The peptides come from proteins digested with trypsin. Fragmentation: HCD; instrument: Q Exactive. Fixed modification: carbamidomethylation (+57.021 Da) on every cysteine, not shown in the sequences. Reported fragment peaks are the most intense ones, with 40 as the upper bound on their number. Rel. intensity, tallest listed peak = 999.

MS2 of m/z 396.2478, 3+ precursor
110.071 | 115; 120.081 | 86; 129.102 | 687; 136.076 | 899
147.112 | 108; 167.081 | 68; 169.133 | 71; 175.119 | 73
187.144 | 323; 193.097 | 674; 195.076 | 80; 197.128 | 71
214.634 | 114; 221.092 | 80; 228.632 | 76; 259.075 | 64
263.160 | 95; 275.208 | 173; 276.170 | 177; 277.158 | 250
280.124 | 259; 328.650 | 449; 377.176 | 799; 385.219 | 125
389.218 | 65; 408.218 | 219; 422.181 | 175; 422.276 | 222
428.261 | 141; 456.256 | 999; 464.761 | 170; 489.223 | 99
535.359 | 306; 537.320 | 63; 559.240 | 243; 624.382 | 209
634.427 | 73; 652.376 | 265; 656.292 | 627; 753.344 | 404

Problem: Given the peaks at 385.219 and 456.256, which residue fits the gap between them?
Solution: Gap 71.037: alanine (A), residue mass 71.037.

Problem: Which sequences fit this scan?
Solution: VREAPVLFKK
Reliability: 99%

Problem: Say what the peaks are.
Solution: {"y1": 147.11, "y2": 275.21, "y3": 422.28, "y4": 535.36, "y5": 634.43, "b3": 385.22, "b4": 456.26, "b4++": 228.63, "b5++": 277.16, "b6": 652.38, "y1-H2O": 129.10, "b2-NH3++": 120.08, "a4": 428.26, "a6": 624.38}
Probable second peptide in the scan: GYTLPPHCSR [z=3] - y1 175.12, b2 221.09, y3 422.18, y4 559.24, y5 656.29, y6 753.34